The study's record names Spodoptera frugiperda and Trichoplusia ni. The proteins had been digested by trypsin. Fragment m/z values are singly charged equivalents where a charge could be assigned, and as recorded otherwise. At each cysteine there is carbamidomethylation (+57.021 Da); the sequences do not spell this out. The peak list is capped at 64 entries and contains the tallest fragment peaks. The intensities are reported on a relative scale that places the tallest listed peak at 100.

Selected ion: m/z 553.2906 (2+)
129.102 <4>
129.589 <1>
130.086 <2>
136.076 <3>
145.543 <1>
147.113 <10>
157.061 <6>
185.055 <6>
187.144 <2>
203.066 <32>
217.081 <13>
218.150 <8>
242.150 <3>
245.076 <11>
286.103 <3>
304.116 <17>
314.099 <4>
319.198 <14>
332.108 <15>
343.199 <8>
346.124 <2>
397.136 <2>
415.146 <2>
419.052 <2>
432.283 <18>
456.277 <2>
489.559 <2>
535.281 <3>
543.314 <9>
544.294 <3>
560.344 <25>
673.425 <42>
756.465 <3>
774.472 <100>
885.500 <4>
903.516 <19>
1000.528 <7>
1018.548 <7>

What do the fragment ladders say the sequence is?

Precursor: m/z 553.2906; charge: 2+; neutral mass: 1104.567 Da.

With water plus a proton (19.018) as the starting point, the y ladder from the C-terminus reads:
y1 147.113: +128.095 = K
y2 218.150: +71.037 = A
y3 319.198: +101.048 = T
y4 432.283: +113.085 = L/I
y5 560.344: +128.061 = Q
y6 673.425: +113.081 = L/I
y7 774.472: +101.047 = T
y8 903.516: +129.044 = E
y9 1018.548: +115.032 = a mass that would fit D
Step from the last y ion to MH+: 87.03 = S

b-ion ladder, read starting at the N-terminus, from a single proton (1.007):
b2 203.066: +202.059 = maybe A + M, or D + S; order not shown
b3 332.108: +129.042 = E

These steps get as far as S(115.032 Da)ETLQLTAK, leaving the gaps open. L = Leu or Ile.

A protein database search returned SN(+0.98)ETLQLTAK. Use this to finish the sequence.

N(+0.98) accounts for the 115.032 gap (calc. 115.027).
The whole peptide comes to 1104.566 Da, against 1104.567 measured.

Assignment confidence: 99%
Peaks accounted for: 129.102 y1-H2O | 130.086 y1-NH3 | 147.113 y1 | 185.055 b2-H2O | 203.066 b2 | 217.081 internal N(+0.98)E-CO | 218.150 y2 | 242.150 internal LQ | 245.076 internal N(+0.98)E | 304.116 a3 | 314.099 b3-H2O | 319.198 y3 | 332.108 b3 | 343.199 internal TLQ | 346.124 internal N(+0.98)ET | 415.146 b4-H2O | 432.283 y4 | 543.314 y5-NH3 | 560.344 y5 | 673.425 y6 | 756.465 y7-H2O | 774.472 y7 | 885.500 y8-H2O | 903.516 y8 | 1000.528 y9-H2O | 1018.548 y9